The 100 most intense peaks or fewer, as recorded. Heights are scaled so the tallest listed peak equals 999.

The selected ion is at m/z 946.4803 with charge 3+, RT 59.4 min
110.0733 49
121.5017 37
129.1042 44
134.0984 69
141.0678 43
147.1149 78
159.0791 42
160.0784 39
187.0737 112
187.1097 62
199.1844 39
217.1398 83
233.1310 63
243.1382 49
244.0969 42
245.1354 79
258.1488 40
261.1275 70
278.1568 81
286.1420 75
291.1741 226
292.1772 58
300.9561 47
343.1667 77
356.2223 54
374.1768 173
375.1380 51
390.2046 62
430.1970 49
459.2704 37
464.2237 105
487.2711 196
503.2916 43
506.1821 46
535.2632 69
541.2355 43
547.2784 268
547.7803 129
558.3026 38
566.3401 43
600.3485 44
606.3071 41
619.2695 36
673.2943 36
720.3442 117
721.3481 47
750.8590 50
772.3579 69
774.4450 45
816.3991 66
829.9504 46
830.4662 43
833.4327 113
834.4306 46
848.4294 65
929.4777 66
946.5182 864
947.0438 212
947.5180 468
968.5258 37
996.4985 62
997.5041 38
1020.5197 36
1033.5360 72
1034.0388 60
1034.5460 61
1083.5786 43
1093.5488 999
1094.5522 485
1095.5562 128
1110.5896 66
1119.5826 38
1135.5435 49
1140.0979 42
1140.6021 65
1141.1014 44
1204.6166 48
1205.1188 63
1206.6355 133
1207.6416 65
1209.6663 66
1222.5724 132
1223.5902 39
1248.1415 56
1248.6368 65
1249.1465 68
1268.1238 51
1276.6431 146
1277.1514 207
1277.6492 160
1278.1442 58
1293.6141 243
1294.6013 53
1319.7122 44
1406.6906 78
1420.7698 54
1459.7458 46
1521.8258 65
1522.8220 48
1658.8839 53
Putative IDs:
- ADVGSENVMYIHTTLIPYLNAAGEMK (secure, 99%)
Elemental formula: C125H197N31O40S2
Calculated mass: 2836.3776 Da
Mass error: +14.6 ppm
Backbone bonds with an ion: 21 of 25
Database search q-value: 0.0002
From protein: CTP synthase (pyrG, A0AAW9JQY5)
Species: Carnobacterium maltaromaticum
Order taken from the database: A1-D2, M9-I11, G23-E24
Labelled peaks:
110.07: H immonium
129.10: y1-H2O
147.11: y1
159.08: a2
187.07: b2
244.10: int. EN
258.15: a3
261.13: y2-NH3
278.16: y2
286.14: b3
343.17: b4
430.20: b5
464.22: y4
535.26: y5
541.24: b6-H2O
547.28: y10^2
547.78: y10^2 isotope
606.31: y6
673.29: b7
720.34: y7
721.35: y7 isotope
750.86: b14-H2O^2
772.36: b8
816.40: b15^2
829.95: y15^2
833.43: y8
834.43: y8 isotope
996.50: y9
997.50: y9 isotope
1033.54: y18^2
1034.04: y18^2 isotope
1034.55: y18^2 2nd isotope
1093.55: y10
1094.55: y10 isotope
1095.56: y10 2nd isotope
1140.10: y20^2
1140.60: y20^2 isotope
1141.10: y20^2 2nd isotope
1204.62: y21^2
1205.12: y21^2 isotope
1206.64: y11
1207.64: y11 isotope
1248.14: y22^2
1248.64: y22^2 isotope
1249.15: y22^2 2nd isotope
1268.12: y23-NH3^2
1276.64: y23^2
1277.15: y23^2 isotope
1277.65: y23^2 2nd isotope
1278.14: y23^2 3rd isotope
1319.71: y12
1420.77: y13
1521.83: y14
1522.82: y14 isotope
1658.88: y15

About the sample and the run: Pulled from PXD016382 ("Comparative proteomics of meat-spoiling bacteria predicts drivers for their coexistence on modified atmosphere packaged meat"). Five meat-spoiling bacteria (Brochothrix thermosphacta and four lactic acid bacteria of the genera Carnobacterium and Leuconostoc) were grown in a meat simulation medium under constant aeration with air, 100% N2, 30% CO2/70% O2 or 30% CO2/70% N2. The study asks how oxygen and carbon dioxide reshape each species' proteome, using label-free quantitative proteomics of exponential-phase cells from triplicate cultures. Sample conditions: material: bacterial cells; medium: meat simulation medium; time: exponential growth phase. Proteins were proteolysed with trypsin. Which instrument and fragmentation? Q Exactive HF-X and HCD.